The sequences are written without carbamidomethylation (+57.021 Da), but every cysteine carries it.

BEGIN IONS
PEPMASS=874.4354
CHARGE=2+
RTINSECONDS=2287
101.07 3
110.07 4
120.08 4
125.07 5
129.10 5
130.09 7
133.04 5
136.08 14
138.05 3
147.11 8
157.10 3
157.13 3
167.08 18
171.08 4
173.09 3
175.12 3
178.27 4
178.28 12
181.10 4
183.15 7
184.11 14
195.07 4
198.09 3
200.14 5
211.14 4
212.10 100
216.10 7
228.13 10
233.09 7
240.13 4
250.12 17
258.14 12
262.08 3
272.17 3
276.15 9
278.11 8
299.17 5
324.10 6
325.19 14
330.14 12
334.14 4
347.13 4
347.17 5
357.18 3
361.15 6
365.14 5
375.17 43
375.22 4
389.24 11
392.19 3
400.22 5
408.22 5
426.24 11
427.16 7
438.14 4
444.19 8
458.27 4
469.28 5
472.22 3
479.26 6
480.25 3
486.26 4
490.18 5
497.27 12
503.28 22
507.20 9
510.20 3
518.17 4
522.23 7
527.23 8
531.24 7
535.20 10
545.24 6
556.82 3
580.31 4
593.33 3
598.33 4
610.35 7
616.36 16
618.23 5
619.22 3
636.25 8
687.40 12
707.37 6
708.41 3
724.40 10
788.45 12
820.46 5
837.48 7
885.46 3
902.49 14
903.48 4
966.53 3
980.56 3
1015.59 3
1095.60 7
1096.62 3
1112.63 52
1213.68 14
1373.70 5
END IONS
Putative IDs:
1. PNYCTPLNTALNLEK | 99%
Calculated mass: 1746.8611 Da | Mass error: -2.8 ppm | Intensity explained: 70% | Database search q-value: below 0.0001 | Source protein: Latent-transforming growth factor beta-binding protein 1 (LTBP1, Q14766) | Location: 1702-1716 | Taxon: Homo sapiens | Order taken from the database: P1-N2, P6-L7
Peak annotations:
212.10,b2
1112.63,y10
375.17,b3
503.28,y4
250.12,internal NY-CO
616.36,y5
136.08,imm(Y)
902.49,y8
1213.68,y11
184.11,a2
325.19,internal PLN
788.45,y7
258.14,y2-H2O
687.40,y6
497.27,internal PLNTA
426.24,internal TPLN
389.24,y3
228.13,internal LN
535.20,b4
276.15,y2
507.20,a4
278.11,internal NY
636.25,b5
147.11,y1
610.35,internal PLNTAL
1095.60,y10-NH3
183.15,internal PL-CO
130.09,y1-NH3
216.10,internal NT
324.10,internal YC
129.10,y1-H2O
618.23,b5-H2O
1373.70,y12
347.17,a3
200.14,internal LN-CO
400.22,internal LNTA
133.04,imm(C(cam))
299.17,internal ALN
211.14,internal PL
195.07,b2-NH3
518.17,b4-NH3
438.14,internal NYC
486.26,y4-NH3
598.33,y11-H2O^2
357.18,internal NLE
556.82,y10^2
885.46,y8-NH3
198.09,internal NT-H2O
173.09,internal TA
472.22,internal CTPL
262.08,internal CT
619.22,b5-NH3

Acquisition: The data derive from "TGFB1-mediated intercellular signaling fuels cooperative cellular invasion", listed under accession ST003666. The analysed material came from Homo sapiens. Conditioned media from leader and follower cultures; label-free LC-MS/MS proteomics on Orbitrap Fusion Lumos, searched against human UniProtKB/Swiss-Prot. Sample conditions: material: conditioned medium; strain: follower subpopulation. Proteins were digested with trypsin. MS instrument: Thermo Orbitrap Fusion Lumos Tribrid | fragmentation: HCD.